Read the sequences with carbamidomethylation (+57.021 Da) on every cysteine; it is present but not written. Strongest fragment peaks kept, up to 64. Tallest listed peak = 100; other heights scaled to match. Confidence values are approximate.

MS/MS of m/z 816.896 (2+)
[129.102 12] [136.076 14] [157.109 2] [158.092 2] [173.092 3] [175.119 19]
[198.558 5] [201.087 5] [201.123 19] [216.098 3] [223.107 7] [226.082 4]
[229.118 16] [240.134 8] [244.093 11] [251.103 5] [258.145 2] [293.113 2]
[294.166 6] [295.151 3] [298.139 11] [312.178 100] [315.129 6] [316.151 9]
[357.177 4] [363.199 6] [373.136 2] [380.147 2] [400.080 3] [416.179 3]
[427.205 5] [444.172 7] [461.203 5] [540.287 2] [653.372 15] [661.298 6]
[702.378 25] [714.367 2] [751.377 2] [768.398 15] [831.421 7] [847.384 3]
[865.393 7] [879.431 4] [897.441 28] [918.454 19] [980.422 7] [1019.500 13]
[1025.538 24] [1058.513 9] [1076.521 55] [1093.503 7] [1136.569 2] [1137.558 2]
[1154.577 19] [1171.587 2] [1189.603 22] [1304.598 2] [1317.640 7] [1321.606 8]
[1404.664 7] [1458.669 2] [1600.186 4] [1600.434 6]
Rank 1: DLSYEKEDIIDHR (prob. 0.99)
Modifications: none
Formula: C70H109N19O26
Theoretical neutral mass: 1631.7791 Da
Share of listed intensity explained: 62%
Cleavages seen: 11 of 12
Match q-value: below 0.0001
Protein match: Erythrocyte membrane protein, putative (A0A5K4F7L8)
Residues: 1035-1047
Neutral mass: 1631.777 Da
Identified fragments:
[129.102 12] [unknown] [136.076 14] [Imm-Y] [157.109 2] [y1-H2O] [158.092 2] [y1-NH3] [173.092 3] [unknown] [175.119 19] [y1]
[198.558 5] [unknown] [201.087 5] [unknown] [201.123 19] [a2] [216.098 3] [unknown] [223.107 7] [internal-SY-CO] [226.082 4] [unknown]
[229.118 16] [b2] [240.134 8] [internal-EK-H2O] [244.093 11] [unknown] [251.103 5] [internal-SY] [258.145 2] [internal-EK] [293.113 2] [internal-YE]
[294.166 6] [y2-H2O] [295.151 3] [y2-NH3] [298.139 11] [b3-H2O] [312.178 100] [y2] [315.129 6] [unknown] [316.151 9] [b3]
[357.177 4] [unknown] [363.199 6] [unknown] [373.136 2] [unknown] [380.147 2] [internal-SYE] [400.080 3] [unknown] [416.179 3] [unknown]
[427.205 5] [y3] [444.172 7] [unknown] [461.203 5] [b4-H2O] [540.287 2] [y4] [653.372 15] [y5] [661.298 6] [unknown]
[702.378 25] [unknown] [714.367 2] [unknown] [751.377 2] [y6-NH3] [768.398 15] [y6] [831.421 7] [unknown] [847.384 3] [b7-H2O]
[865.393 7] [b7] [879.431 4] [y7-H2O] [897.441 28] [y7] [918.454 19] [unknown] [980.422 7] [b8] [1019.500 13] [unknown]
[1025.538 24] [y8] [1058.513 9] [unknown] [1076.521 55] [unknown] [1093.503 7] [b9] [1136.569 2] [y9-H2O] [1137.558 2] [y9-NH3]
[1154.577 19] [y9] [1171.587 2] [unknown] [1189.603 22] [unknown] [1304.598 2] [b11-NH3] [1317.640 7] [y10] [1321.606 8] [b11]
[1404.664 7] [y11] [1458.669 2] [b12] [1600.186 4] [unknown] [1600.434 6] [unknown]

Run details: Sample organism: Schistosoma mansoni. Sample details: material: esophageal fragment; time: adult, 45 days after mouse infection. The proteins were cleaved with trypsin.